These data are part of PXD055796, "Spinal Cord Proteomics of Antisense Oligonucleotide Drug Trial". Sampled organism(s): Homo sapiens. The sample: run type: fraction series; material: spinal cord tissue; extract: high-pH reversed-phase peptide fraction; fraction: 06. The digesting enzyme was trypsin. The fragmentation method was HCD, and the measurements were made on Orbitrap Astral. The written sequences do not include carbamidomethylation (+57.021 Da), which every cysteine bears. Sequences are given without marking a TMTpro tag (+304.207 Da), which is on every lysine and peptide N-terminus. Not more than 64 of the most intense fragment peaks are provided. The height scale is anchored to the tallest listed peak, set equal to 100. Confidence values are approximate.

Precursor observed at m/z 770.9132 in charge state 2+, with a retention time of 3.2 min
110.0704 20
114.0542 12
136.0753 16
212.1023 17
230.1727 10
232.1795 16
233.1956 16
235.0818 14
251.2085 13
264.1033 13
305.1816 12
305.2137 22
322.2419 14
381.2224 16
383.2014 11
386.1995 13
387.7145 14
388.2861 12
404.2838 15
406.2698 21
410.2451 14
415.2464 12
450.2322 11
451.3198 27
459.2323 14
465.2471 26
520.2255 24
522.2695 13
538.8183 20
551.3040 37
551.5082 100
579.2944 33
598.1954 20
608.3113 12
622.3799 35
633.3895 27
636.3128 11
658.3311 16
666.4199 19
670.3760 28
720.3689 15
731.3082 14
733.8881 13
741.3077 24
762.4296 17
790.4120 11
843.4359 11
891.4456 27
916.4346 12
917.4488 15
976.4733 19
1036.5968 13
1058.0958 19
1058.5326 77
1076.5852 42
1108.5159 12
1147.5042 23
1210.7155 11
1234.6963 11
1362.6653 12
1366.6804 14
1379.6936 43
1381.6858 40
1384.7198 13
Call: CGGGPWGNK
Posterior probability: 99%
Share of listed intensity explained: 20%
Backbone bonds with an ion: 7 of 8
From protein: Aldehyde dehydrogenase 1A1 (ALDH1A1, P00352)
Species: Homo sapiens
Order not shown by the fragments: P5-W6
Fragment assignments: 1076.5852 y8; 551.3040 a3; 622.3799 y3; 579.2944 b3; 451.3198 y1; 465.2471 b1; 305.2137 whole tag; 976.4733 b7; 522.2695 b2; 636.3128 b4